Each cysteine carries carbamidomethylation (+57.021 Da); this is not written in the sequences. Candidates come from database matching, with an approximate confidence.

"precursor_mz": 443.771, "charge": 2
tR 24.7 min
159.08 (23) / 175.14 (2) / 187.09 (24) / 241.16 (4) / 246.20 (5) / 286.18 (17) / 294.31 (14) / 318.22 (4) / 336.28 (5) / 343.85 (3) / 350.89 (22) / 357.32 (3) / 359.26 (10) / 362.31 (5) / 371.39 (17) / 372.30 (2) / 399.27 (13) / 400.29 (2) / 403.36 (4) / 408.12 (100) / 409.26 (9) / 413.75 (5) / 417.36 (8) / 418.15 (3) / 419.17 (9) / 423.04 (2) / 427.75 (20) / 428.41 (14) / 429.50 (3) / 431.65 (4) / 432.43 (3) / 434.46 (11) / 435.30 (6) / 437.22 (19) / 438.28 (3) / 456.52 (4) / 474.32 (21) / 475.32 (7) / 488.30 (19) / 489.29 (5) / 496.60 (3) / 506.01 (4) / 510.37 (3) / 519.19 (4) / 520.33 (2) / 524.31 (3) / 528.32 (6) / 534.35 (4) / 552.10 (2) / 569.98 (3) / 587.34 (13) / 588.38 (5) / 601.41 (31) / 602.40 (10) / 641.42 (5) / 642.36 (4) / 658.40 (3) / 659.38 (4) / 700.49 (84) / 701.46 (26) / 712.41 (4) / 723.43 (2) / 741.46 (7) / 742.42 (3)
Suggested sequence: SVVLEIAR, near certain, 99%
Mods: none
Formula: C39H71N11O12
Monoisotopic mass: 885.5284 Da
Backbone bonds with an ion: 6 of 7
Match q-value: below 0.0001
Protein match: 3-isopropylmalate dehydrogenase (leuB, A0ABT5UT81)
Residues: 200-207
Measured neutral mass: 885.527 Da
Assigned peaks:
a2	159.08
y1	175.14
b2	187.09
y2	246.20
b3	286.18
y6(2+)	350.89
y3	359.26
b4	399.27
y4	488.30
y4 iso1	489.29
b5-H2O	510.37
b5	528.32
y5	601.41
y5 iso1	602.40
b6	641.42
y6	700.49
y6 iso1	701.46
b7	712.41

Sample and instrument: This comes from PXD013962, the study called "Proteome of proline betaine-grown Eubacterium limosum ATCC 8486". In terms of species, the sample is from Eubacterium limosum. The sample: strain: ATCC 8486; material: cells; medium: defined medium with 50 mM proline betaine; treatment: growth substrate proline betaine. Digestion: trypsin. Tandem mass spectra were obtained on Orbitrap Fusion. MS2 resolution: low (0.5 m/z tolerance).